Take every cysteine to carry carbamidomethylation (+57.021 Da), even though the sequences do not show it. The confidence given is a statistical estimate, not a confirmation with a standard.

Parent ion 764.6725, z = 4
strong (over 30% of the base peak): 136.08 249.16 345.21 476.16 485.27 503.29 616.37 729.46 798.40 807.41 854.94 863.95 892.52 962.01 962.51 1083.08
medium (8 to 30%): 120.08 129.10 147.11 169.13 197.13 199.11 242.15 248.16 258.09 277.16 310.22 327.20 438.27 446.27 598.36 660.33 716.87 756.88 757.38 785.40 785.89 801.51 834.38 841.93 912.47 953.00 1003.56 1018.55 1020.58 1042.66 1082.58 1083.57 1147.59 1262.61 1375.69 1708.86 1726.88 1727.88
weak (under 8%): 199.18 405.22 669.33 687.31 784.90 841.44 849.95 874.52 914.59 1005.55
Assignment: YLASDHFTLVDLHTIPVIQYLLGTPTK
Confidence in the match: 99%
Other candidates: none in contention
Modified residues: none
Calculated monoisotopic mass: 3054.6430 Da
Precursor mass error: +5.8 ppm
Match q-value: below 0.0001
Protein: Glutathione S-transferase F6 (GSTF6, P42760)
Location: 156-182
Taxon: Arabidopsis thaliana
Measured neutral mass: 3054.661 Da
Explained peaks: 136.08 [imm(Y)], 345.21 [y3], 616.37 [y6], 962.51 [b17(2+) iso1], 503.29 [y5], 798.40 [b14-18(2+)], 892.52 [y8], 962.01 [b17(2+)], 854.94 [b15-18(2+)], 807.41 [b14(2+)], 729.46 [y7], 863.95 [b15(2+)], 1083.08 [b19(2+) iso1], 485.27 [y5-18], 249.16 [a2], 1018.55 [b18(2+)], 1082.58 [b19(2+)], 1262.61 [b11], 757.38 [b13(2+) iso1], 446.27 [y4], 197.13 [internal-PV], 1020.58 [y9], 438.27 [internal-PVIQ], 756.88 [b13(2+)], 147.11 [y1], 277.16 [b2], 598.36 [y6-18], 1727.88 [b15 iso1], 1375.69 [b12], 120.08 [imm(F)], 912.47 [b16(2+)], 1147.59 [b10], 199.11 [internal-TP], 1726.88 [b15], 310.22 [internal-IPV], 169.13 [internal-PV-28], 242.15 [internal-IQ], 129.10 [y1-18], 1003.56 [y9-17], 248.16 [y2], 834.38 [b7], 1708.86 [b15-18], 327.20 [y3-18], 953.00 [b17-18(2+)], 405.22 [internal-IQY], 874.52 [y8-18], 687.31 [b6]

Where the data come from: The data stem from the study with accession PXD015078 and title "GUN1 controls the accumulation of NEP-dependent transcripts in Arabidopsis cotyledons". Sample: Arabidopsis thaliana. Conditions of this sample: strain: Col-0; genotype: wild type; material: seedlings (cotyledons); treatment: lincomycin; time: 6 days after sowing; extract: soluble protein fraction. For digestion, trypsin was used. MS used: Q Exactive.